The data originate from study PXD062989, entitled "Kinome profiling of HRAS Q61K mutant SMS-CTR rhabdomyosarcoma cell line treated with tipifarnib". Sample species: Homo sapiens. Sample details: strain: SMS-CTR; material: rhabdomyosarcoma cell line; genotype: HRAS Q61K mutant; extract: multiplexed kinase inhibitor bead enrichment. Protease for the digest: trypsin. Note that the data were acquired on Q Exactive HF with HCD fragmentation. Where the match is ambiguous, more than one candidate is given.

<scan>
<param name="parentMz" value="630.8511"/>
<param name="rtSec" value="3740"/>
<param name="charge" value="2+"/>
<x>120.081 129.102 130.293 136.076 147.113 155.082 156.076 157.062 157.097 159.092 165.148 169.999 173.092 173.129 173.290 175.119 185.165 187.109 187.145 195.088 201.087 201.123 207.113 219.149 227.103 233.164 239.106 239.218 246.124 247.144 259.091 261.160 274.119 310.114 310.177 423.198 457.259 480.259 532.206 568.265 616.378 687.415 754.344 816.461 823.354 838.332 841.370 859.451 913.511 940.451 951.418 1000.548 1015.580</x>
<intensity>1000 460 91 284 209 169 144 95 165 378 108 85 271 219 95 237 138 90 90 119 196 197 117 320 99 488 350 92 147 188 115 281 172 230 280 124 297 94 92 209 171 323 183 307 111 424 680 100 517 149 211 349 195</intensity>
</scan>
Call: FLSPEAQSLLR (0.99)
Theoretical neutral mass: 1259.6874 Da | Share of listed intensity explained: 32% | Cleavages seen: 6 of 10 | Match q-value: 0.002 | Organism: Homo sapiens | Order not fixed by the main ion series: F1-L2, Q7-L10
Identified fragments:
175.119: y1
616.378: y5
687.415: y6
816.461: y7
913.511: y8
457.259: y8^2+
1000.548: y9
261.160: b2
233.164: a2
120.081: F immonium